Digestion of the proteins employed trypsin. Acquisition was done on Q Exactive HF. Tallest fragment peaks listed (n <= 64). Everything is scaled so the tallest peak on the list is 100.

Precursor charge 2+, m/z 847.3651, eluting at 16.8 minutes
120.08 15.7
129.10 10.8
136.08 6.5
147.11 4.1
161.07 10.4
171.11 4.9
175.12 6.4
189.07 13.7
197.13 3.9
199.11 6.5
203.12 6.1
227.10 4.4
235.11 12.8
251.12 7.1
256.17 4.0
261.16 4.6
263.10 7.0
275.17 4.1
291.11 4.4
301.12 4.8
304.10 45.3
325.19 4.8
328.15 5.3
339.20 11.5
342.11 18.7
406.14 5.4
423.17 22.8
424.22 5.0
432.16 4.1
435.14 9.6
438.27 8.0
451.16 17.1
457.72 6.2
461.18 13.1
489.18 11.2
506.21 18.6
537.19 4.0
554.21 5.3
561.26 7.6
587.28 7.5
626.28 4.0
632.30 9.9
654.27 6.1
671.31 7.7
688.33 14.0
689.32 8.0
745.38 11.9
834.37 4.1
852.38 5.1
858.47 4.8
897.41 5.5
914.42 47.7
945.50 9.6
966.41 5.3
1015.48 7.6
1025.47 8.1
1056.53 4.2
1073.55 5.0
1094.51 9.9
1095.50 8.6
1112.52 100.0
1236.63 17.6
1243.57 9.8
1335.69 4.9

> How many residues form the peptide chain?
It has 14 residues.

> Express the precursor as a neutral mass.
Neutral mass: 1692.716 Da; formula: (m/z − 1.00728) × 2.

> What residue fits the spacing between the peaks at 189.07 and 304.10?
Gap: 115.03 | Match: aspartate (D) | Residue mass: 115.03

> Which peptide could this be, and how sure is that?
GMDFMPTPETYYNK
Posterior probability: 99%

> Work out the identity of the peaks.
120.08 imm F, 129.10 y1-H2O, 136.08 imm Y, 147.11 y1, 161.07 a2, 171.11 internal PT-CO, 189.07 b2, 199.11 internal PT, 227.10 internal PE, 235.11 internal DF-CO, 261.16 y2, 263.10 internal DF, 304.10 b3, 328.15 internal TPE, 423.17 a4, 424.22 y3, 451.16 b4, 457.72 y7^2, 587.28 y4, 654.27 internal PETYY, 671.31 y5-NH3, 688.33 y5, 914.42 y7, 1015.48 y8, 1094.51 y9-H2O, 1095.50 y9-NH3, 1112.52 y9, 1243.57 y10